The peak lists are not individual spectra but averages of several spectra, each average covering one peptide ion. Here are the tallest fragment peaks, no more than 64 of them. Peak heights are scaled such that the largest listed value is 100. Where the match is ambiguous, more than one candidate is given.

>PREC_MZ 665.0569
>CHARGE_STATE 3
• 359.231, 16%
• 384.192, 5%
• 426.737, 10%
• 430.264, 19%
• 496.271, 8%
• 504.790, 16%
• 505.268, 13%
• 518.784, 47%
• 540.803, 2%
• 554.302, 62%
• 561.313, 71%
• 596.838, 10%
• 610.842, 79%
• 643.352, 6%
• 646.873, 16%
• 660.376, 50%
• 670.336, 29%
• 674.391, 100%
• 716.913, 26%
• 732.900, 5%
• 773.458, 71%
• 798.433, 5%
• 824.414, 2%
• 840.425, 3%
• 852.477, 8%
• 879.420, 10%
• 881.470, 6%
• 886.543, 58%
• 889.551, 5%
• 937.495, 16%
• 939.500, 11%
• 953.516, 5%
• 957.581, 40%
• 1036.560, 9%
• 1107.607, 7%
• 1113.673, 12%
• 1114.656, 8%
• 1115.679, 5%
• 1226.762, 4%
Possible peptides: {"RKC[Carbamidomethyl]PGAPLGVALVLMALAR": 0.99}
Calculated mass: 1992.1489 Da
Order not shown by the fragments: R1-A6, L17-R19
Peak annotations: 359.23 y3 | 384.19 b7^2 | 430.26 y4 | 518.78 b10^2 | 554.30 b11^2 | 561.31 y5 | 610.84 b12^2 | 660.38 b13^2 | 670.34 b6 | 674.39 y6 | 716.91 b14^2 | 773.46 y7 | 886.54 y8 | 937.50 b9 | 957.58 y9 | 1036.56 b10 | 1107.61 b11 | 1113.67 y11 | 1226.76 y12

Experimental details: The sample analysed here came from Zea mays. Tandem mass spectra were obtained by CID.